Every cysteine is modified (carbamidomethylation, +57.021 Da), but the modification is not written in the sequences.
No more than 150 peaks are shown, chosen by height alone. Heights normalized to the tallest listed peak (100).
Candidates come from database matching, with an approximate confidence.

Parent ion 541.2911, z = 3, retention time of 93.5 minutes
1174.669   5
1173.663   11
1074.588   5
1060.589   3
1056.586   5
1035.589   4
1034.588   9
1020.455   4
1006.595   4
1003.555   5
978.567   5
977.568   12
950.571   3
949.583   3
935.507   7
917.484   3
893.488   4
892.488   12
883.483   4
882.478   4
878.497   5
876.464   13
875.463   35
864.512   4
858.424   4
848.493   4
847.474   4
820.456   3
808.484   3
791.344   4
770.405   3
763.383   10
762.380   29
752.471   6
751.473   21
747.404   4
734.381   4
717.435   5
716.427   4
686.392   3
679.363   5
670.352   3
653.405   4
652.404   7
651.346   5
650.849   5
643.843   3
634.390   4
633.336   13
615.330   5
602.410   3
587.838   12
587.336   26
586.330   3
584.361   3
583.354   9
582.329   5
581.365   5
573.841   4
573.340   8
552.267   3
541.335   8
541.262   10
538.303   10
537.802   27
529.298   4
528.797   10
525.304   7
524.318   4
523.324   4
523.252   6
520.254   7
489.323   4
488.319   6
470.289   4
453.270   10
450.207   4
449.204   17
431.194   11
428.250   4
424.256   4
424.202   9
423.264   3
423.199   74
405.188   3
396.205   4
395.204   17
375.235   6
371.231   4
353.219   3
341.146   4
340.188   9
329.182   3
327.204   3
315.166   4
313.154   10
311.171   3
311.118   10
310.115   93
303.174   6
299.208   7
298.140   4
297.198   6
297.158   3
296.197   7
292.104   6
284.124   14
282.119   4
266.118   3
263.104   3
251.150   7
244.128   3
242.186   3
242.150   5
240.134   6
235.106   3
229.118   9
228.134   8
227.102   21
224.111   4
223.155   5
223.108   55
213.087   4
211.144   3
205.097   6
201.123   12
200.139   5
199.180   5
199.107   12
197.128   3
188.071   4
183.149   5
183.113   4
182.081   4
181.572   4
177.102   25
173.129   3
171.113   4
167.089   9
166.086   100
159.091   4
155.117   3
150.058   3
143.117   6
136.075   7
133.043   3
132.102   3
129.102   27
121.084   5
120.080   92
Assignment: DGHLPIEIKAVPEGF (almost certain)
Mods: none | Elemental formula: C75H116N18O22 | Theoretical neutral mass: 1620.8512 Da | Share of listed intensity explained: 65% | Bond coverage: 11 of 14 | Taxon: Homo sapiens
Peak labels: 120.080 [F immonium]; 121.084 [F immonium+i]; 143.117 [int AV-CO]; 166.086 [y1]; 167.089 [y1+i]; 171.113 [int AV]; 183.149 [int LP-CO]; 197.128 [int VP]; 199.107 [int PE-CO]; 200.139 [int KA]; 205.097 [y2-H2O]; 211.144 [int LP]; 223.108 [y2]; 223.155 [int HL-CO]; 224.111 [y2+i]; 227.102 [int PE]; 242.186 [int IK]; 251.150 [int HL]; 282.119 [a3]; 284.124 [int PEG]; 292.104 [b3-H2O]; 299.208 [int KAV]; 310.115 [b3]; 311.118 [b3+i]; 340.188 [int PIE]; 353.219 [int EIK-H2O]; 371.231 [int EIK]; 395.204 [a4]; 396.205 [a4+i]; 405.188 [b4-H2O]; 423.199 [b4]; 424.202 [b4+i]; 431.194 [y4-H2O]; 449.204 [y4]; 450.207 [y4+i]; 453.270 [int LPIE]; 520.254 [b5]; 528.797 [b10-H2O²⁺]; 529.298 [b10-H2O²⁺+i]; 537.802 [b10²⁺]; 538.303 [b10²⁺+i]; 581.365 [int PIEIK]; 587.336 [b11²⁺]; 587.838 [b11²⁺+i]; 615.330 [b6-H2O]; 633.336 [b6]; 652.404 [int PIEIKA]; 653.405 [int PIEIKA+i]; 734.381 [a7]; 747.404 [y7]; 762.380 [b7]; 763.383 [b7+i]; 847.474 [a8]; 875.463 [b8]; 876.464 [b8+i]; 1003.555 [b9]; 1056.586 [b10-H2O]; 1074.588 [b10]; 1173.663 [b11]; 1174.669 [b11+i]

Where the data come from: Material from Homo sapiens was analysed. The protease here was chymotrypsin. Instrument: Orbitrap Eclipse; fragmentation: HCD.